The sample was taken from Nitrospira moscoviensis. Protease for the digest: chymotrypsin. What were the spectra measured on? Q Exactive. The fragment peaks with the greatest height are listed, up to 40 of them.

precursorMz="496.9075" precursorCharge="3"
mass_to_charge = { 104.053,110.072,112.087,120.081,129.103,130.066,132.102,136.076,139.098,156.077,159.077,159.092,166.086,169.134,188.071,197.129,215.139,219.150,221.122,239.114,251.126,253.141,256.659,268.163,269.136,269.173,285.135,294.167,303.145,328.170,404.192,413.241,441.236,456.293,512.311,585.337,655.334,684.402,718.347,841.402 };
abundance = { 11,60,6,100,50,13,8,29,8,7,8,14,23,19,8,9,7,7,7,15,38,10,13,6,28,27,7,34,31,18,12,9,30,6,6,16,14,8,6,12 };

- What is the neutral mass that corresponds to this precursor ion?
  That works out to 1487.701 Da: (m/z − 1.00728) × 3.

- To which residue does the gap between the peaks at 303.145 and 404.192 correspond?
  That is a gap of 101.047, so it matches threonine (T) (residue mass 101.048).

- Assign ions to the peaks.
  m/z 166.086: y(1) +F
m/z 303.145: y(2) +H
m/z 404.192: y(3) +T
m/z 294.167: b(2) +RH
m/z 441.236: b(3) +F
m/z 221.122: b(3)^2
m/z 655.334: b(5) +VD
m/z 328.170: b(5)^2
m/z 841.402: b(7) +AD
m/z 285.135: y(2)-18
m/z 413.241: a(3)
m/z 197.129: int. LT-18
m/z 215.139: int. LT
m/z 239.114: int. TH
m/z 104.053: immonium M
m/z 110.072: immonium H
m/z 112.087: immonium R-17
m/z 120.081: immonium F

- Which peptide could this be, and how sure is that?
  RHFVDADMLTHF
How sure: 0.99

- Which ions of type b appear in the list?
  b2, b3, b5 and b7.

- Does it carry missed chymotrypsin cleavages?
  Total missed: 2 (after F3 and L9).

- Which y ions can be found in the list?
  y1, y2 and y3.